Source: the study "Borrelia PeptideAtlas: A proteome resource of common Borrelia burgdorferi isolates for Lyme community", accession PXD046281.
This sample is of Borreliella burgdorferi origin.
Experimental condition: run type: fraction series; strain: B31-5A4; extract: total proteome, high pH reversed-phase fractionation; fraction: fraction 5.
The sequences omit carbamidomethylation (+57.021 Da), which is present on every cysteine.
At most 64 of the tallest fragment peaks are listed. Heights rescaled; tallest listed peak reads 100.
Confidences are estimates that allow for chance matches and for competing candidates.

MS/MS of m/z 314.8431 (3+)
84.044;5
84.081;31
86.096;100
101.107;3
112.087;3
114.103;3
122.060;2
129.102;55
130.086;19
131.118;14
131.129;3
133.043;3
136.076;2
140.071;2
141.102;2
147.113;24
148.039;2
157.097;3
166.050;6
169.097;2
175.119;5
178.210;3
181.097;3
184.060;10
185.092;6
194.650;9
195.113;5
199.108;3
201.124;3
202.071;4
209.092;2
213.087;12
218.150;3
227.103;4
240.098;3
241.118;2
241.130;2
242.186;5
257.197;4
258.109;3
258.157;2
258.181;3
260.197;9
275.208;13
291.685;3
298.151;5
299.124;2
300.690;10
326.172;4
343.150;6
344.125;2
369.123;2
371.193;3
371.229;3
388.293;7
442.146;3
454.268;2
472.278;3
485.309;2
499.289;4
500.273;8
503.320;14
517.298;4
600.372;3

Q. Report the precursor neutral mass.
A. Applying (m/z − 1.00728) × 3 yields 941.507 Da.

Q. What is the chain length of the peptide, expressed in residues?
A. 8 residues.

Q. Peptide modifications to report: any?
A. Yes, the peptide has deamidation on N5.

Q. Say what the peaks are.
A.
mz,ion
147.11,y1 +K
275.21,y2 +K
388.29,y3 +I
194.65,y3 2+
503.32,y4 +N[Deamidated]
600.37,y5 +P
300.69,y5 2+
129.10,y1-H2O
130.09,y1-NH3
257.20,y2-H2O
258.18,y2-NH3
485.31,y4-H2O
185.09,int DP-CO
213.09,int DP
242.19,int IK
326.17,int IDP
454.27,int PN[Deamidated]IK
84.08,immonium K-NH3
86.10,immonium L/I
101.11,immonium K

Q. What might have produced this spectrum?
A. NIDPN[Deamidated]IKK - strong

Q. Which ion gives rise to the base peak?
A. Peak m/z 86.096 -> immonium L/I: the immonium ion of leucine or isoleucine.

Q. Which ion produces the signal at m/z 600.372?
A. What appears at m/z 600.372 is y5, namely the last 5 residues (PNIKK), charge 1+.

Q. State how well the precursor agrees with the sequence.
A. The deviation from the calculated m/z of 314.8467 is -11.4 ppm.